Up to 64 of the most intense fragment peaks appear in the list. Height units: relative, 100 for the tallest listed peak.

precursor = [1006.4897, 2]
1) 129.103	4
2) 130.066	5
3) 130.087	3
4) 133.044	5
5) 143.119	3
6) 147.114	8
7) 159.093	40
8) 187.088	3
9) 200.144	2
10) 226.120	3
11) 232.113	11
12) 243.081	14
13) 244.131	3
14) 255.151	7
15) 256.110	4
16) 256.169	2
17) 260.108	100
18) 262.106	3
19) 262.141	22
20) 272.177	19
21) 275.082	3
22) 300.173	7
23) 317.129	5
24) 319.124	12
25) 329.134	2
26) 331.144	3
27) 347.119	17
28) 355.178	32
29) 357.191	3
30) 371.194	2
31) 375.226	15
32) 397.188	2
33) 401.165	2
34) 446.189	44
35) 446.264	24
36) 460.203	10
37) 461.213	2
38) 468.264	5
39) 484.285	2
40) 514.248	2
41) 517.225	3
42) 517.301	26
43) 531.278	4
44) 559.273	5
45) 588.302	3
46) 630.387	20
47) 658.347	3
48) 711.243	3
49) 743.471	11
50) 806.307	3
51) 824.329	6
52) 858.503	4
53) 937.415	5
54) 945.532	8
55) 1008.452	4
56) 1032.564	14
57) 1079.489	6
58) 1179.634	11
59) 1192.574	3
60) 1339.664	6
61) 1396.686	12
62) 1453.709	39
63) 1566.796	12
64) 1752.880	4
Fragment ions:
129.103  y1-18
130.087  y1-17
133.044  C(cam) immonium
147.114  y1
159.093  W immonium
232.113  a2
244.131  y2-18
256.169  int(LAA)
260.108  b2
262.141  y2
272.177  int(WL-28)
275.082  int(GGC(cam))
300.173  int(WL)
319.124  int(C(cam)W-28)
347.119  int(C(cam)W)
371.194  int(AAID)
375.226  y3
446.189  b3
446.264  y4
460.203  int(C(cam)WL)
517.225  int(C(cam)WLG)
517.301  y5
531.278  a4
559.273  b4
630.387  y6
743.471  y7
858.503  y8
945.532  y9
1032.564  y10
1179.634  y11
1339.664  y12
1396.686  y13
1453.709  y14
1566.796  y15
1752.880  y16
Peptide candidates:
1) VC(cam)WLGGC(cam)FSSDILAAIDK, firm, 99%
Matched intensity: 79%
Backbone bonds with an ion: 16 of 17
Residues the ladder does not order: V1-C2

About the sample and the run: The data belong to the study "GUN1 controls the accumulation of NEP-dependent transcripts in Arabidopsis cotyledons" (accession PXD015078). Organism(s): Arabidopsis thaliana. The sample: strain: Col-0; genotype: wild type; material: seedlings (cotyledons); treatment: lincomycin; time: 6 days after sowing; extract: soluble protein fraction. Digestion enzyme: trypsin. Data were collected on Q Exactive.